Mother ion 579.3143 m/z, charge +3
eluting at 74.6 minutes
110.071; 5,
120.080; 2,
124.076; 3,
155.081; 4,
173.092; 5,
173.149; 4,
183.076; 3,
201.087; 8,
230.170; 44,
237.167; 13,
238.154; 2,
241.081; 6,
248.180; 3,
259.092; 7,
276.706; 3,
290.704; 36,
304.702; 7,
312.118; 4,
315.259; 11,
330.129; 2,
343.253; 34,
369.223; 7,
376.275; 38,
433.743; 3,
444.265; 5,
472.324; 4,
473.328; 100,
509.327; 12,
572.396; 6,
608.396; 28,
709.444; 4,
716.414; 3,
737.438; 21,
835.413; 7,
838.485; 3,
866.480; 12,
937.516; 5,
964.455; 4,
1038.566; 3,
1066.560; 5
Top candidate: (tmt)-LPS(ph)VEEAEVPK(tmt) [firm]
PTMs: a TMT 6/10/11-plex tag on the N-terminus, phosphorylation on S3 and a TMT 6/10/11-plex tag on K11; Chemical formula: C69[13C]8H129N14[15N]2O26P; Theoretical neutral mass: 1734.9211 Da; Intensity explained: 79%; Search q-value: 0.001; From protein: Ladinin-1 (LAD1, O00515); Protein positions: 62-72; Species: Homo sapiens
Annotated peaks: 376.275 is y1, 473.328 is y2, 237.167 is y2²⁺, 572.396 is y3, 343.253 is b1, 835.413 is b5, 964.455 is b6, 509.327 is b3-H3PO4, 608.396 is b4-H3PO4, 737.438 is b5-H3PO4, 866.480 is b6-H3PO4, 937.516 is b7-H3PO4, 1066.560 is b8-H3PO4, 315.259 is a1, 173.092 is internal EA-CO, 183.076 is internal EA-H2O, 201.087 is internal EA, 241.081 is internal EE-H2O, 259.092 is internal EE, 312.118 is internal EEA-H2O, 330.129 is internal EEA, 230.170 is cleaved tag

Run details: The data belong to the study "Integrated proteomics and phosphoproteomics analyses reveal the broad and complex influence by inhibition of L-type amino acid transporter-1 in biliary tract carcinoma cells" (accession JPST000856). The sample comes from Homo sapiens. Sample details: strain: HuCCT1; material: biliary tract cancer cells; extract: IMAC phosphopeptide enrichment. The sample was digested using trypsin. Mass spectrometer: Q Exactive.